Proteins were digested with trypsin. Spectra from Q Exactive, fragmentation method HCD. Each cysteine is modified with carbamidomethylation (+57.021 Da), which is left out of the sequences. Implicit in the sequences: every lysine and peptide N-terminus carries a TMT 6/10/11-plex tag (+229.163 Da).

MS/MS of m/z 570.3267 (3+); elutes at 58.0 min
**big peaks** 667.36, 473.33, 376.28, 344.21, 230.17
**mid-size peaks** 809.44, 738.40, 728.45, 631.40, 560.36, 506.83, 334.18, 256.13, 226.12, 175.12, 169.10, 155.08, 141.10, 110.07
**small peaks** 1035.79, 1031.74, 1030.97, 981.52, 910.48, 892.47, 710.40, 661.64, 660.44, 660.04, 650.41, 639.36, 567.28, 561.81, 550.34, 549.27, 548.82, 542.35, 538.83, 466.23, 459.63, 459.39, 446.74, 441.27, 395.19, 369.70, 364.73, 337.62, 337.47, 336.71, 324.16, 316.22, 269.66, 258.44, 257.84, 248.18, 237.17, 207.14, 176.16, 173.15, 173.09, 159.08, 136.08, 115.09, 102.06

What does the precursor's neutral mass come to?
1707.958 Da [(m/z − 1.00728) × 3].

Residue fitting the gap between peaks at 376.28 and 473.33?
The step is 97.05; proline (P) has residue mass 97.05 and matches it.

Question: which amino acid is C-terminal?
Residue: lysine (K).

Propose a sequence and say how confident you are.
NPPEAATAPASPK
Confidence: confident, 99%

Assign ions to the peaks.
376.28 y1, 473.33 y2, 237.17 y2++, 560.36 y3, 631.40 y4, 728.45 y5, 364.73 y5++, 344.21 b1, 441.27 b2, 667.36 b4, 738.40 b5, 809.44 b6, 910.48 b7, 981.52 b8, 542.35 y3-H2O, 892.47 b7-H2O, 316.22 a1, 639.36 a4, 710.40 a5, 141.10 int AP-CO, 155.08 int AT-H2O, 159.08 int AS, 169.10 int AP, 173.09 int AT, 256.13 int PAS, 324.16 int PPE, 395.19 int PPEA, 466.23 int PPEAA, 567.28 int PPEAAT, 102.06 immonium E, 230.17 cleaved tag

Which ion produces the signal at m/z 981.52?
What appears at m/z 981.52 is b8, namely the first 8 residues (NPPEAATA), charge 1+.